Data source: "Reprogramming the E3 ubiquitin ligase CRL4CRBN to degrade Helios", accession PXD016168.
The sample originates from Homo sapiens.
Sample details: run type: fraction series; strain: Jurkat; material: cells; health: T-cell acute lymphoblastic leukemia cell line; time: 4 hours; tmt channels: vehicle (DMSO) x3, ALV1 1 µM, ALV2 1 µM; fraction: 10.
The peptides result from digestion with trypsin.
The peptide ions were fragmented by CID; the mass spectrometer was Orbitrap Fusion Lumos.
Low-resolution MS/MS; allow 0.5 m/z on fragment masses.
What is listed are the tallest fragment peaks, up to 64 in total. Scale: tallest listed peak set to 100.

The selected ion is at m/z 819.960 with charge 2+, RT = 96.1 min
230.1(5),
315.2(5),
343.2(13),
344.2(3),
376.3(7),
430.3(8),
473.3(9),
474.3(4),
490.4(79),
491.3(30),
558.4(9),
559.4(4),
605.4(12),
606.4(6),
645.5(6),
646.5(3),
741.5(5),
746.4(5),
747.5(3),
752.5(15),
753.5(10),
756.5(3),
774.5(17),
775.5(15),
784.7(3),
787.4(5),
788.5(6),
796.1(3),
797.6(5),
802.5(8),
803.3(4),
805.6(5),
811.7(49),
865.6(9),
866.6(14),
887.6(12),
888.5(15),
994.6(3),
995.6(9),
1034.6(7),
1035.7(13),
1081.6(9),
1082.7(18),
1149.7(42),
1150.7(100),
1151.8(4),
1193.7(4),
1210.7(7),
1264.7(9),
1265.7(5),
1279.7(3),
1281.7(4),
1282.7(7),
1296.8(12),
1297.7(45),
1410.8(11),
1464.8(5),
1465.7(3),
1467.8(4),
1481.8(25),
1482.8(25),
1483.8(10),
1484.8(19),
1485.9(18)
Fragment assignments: 490.4 is y(2); 1149.7 is b(8); 491.3 is y(2) isotope; 774.5 is b(5); 752.5 is y(4); 343.2 is b(1); 887.6 is b(6); 605.4 is y(3); 1296.8 is y(9); 558.4 is b(3); 473.3 is y(2)-NH3; 865.6 is y(5); 1081.6 is y(7); 430.3 is b(2); 376.3 is y(1); 1034.6 is b(7); 606.4 is y(3) isotope; 645.5 is b(4); 315.2 is a(1); 559.4 is b(3) isotope; 1279.7 is y(9)-NH3; 756.5 is b(5)-H2O; 646.5 is b(4) isotope; 994.6 is y(6)
First choice: (tmt)-ISQSELFDNK(tmt) (confidence 0.99)
Molecular formula: C67[13C]8H121N15[15N]2O23 | Calculated mass: 1637.9030 Da | Explained intensity: 39% | Cleavages seen: 9 of 9 | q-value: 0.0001 | Species: Homo sapiens | Measured neutral mass: 1637.905 Da | Residues the ladder does not order: none